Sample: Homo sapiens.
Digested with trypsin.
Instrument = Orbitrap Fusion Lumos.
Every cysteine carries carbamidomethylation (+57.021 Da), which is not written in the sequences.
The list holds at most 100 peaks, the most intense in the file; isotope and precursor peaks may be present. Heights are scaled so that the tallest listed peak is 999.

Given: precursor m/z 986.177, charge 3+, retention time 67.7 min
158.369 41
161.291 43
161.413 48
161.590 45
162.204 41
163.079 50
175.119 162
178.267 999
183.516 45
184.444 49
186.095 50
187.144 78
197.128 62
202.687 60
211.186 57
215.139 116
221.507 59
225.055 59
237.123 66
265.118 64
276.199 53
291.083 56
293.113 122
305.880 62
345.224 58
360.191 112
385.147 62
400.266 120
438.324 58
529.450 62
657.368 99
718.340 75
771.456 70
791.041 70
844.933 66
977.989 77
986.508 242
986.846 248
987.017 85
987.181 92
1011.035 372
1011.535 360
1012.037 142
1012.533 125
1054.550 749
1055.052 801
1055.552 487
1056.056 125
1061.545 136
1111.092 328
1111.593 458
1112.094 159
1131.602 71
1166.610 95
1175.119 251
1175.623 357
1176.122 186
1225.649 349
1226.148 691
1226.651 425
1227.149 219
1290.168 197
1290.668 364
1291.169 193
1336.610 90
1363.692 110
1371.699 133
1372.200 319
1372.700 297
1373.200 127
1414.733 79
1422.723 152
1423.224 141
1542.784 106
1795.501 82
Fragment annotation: y1 +R = 175.12, y3 +PK = 400.27, y5 +QE = 657.37, y13 = 1542.78, y17^2 = 1011.04, y18^2 +S = 1054.55, y19^2 +I = 1111.09, y20^2 +Q = 1175.12, y21^2 +T = 1225.65, y22^2 +E = 1290.17, y23^2 +Y = 1371.70, b2 +IT = 215.14, b12 = 1414.73, y20-NH3^2 = 1166.61, b2-H2O = 197.13, b3-H2O = 360.19, b6-H2O = 718.34, a2 = 187.14, TY-CO internal = 237.12, TY internal = 265.12, YE internal = 293.11, y17^2 isotope = 1011.54, y17^2 2nd isotope = 1012.04, y17^2 3rd isotope = 1012.53, y18^2 isotope = 1055.05, y18^2 2nd isotope = 1055.55, y18^2 3rd isotope = 1056.06, y19^2 isotope = 1111.59, y19^2 2nd isotope = 1112.09, y20^2 isotope = 1175.62, y20^2 2nd isotope = 1176.12, y21^2 isotope = 1226.15, y21^2 2nd isotope = 1226.65, y21^2 3rd isotope = 1227.15, y22^2 isotope = 1290.67, y22^2 2nd isotope = 1291.17, y23^2 isotope = 1372.20, y23^2 2nd isotope = 1372.70, y23^2 3rd isotope = 1373.20
Match: ITYETQISPRPQPESVSCILQEPKR
How sure: 0.90
Mods: only the fixed ones
Bonds covered: 11 of 24
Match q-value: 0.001
From protein: Inhibitor of nuclear factor kappa-B kinase subunit beta (IKBKB, O14920)
Protein positions: 395-419
Species: Homo sapiens
Neutral mass: 2955.509 Da
Order taken from the database: I1-T2, P9-Q12, P13-L20, Q21-E22, P23-K24